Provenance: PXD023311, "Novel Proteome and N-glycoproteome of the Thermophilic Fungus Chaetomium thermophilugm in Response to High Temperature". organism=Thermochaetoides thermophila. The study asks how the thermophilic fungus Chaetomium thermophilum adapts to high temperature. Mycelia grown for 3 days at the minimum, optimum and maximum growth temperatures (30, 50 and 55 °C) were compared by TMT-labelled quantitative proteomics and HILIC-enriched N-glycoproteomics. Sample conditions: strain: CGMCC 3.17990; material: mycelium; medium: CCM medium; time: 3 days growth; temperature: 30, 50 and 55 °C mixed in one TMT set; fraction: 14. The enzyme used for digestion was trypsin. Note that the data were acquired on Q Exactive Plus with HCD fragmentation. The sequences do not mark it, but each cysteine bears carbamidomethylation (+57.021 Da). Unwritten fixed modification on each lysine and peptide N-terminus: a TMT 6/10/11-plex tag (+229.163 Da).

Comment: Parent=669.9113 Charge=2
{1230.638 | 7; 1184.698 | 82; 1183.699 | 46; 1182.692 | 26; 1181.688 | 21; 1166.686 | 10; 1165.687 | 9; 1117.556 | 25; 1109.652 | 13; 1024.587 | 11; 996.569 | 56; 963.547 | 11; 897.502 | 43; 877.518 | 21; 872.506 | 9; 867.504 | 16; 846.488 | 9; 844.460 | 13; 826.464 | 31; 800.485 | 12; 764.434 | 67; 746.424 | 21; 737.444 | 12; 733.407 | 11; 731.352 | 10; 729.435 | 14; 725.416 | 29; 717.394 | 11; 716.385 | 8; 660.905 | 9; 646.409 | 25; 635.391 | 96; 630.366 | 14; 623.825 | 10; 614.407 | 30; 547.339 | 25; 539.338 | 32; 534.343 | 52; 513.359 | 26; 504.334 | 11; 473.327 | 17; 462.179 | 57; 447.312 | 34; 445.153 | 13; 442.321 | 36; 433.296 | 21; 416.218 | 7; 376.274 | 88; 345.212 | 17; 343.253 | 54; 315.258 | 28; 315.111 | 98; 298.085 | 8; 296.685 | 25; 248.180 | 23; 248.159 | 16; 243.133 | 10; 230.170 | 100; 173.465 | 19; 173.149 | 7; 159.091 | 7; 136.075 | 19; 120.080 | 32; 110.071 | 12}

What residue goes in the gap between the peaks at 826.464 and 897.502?
Delta = 71.038; match: alanine (A) (residue mass 71.037).

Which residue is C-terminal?
K, that is, lysine.

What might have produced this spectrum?
IVATWYK, 99%

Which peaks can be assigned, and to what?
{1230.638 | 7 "?"; 1184.698 | 82 "?"; 1183.699 | 46 "?"; 1182.692 | 26 "?"; 1181.688 | 21 "?"; 1166.686 | 10 "?"; 1165.687 | 9 "?"; 1117.556 | 25 "?"; 1109.652 | 13 "?"; 1024.587 | 11 "?"; 996.569 | 56 "y6"; 963.547 | 11 "b6"; 897.502 | 43 "y5"; 877.518 | 21 "?"; 872.506 | 9 "?"; 867.504 | 16 "?"; 846.488 | 9 "?"; 844.460 | 13 "?"; 826.464 | 31 "y4"; 800.485 | 12 "b5"; 764.434 | 67 "?"; 746.424 | 21 "?"; 737.444 | 12 "?"; 733.407 | 11 "?"; 731.352 | 10 "?"; 729.435 | 14 "?"; 725.416 | 29 "y3"; 717.394 | 11 "?"; 716.385 | 8 "?"; 660.905 | 9 "precursor-H2O^2+"; 646.409 | 25 "?"; 635.391 | 96 "?"; 630.366 | 14 "?"; 623.825 | 10 "?"; 614.407 | 30 "b4"; 547.339 | 25 "?"; 539.338 | 32 "y2"; 534.343 | 52 "?"; 513.359 | 26 "b3"; 504.334 | 11 "?"; 473.327 | 17 "?"; 462.179 | 57 "?"; 447.312 | 34 "?"; 445.153 | 13 "?"; 442.321 | 36 "b2"; 433.296 | 21 "?"; 416.218 | 7 "?"; 376.274 | 88 "y1"; 345.212 | 17 "?"; 343.253 | 54 "b1"; 315.258 | 28 "a1"; 315.111 | 98 "?"; 298.085 | 8 "?"; 296.685 | 25 "?"; 248.180 | 23 "?"; 248.159 | 16 "?"; 243.133 | 10 "?"; 230.170 | 100 "tag ion"; 173.465 | 19 "?"; 173.149 | 7 "?"; 159.091 | 7 "imm W"; 136.075 | 19 "imm Y"; 120.080 | 32 "?"; 110.071 | 12 "?"}

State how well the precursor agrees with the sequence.
-2.4 ppm, based on a calculated m/z of 669.9129.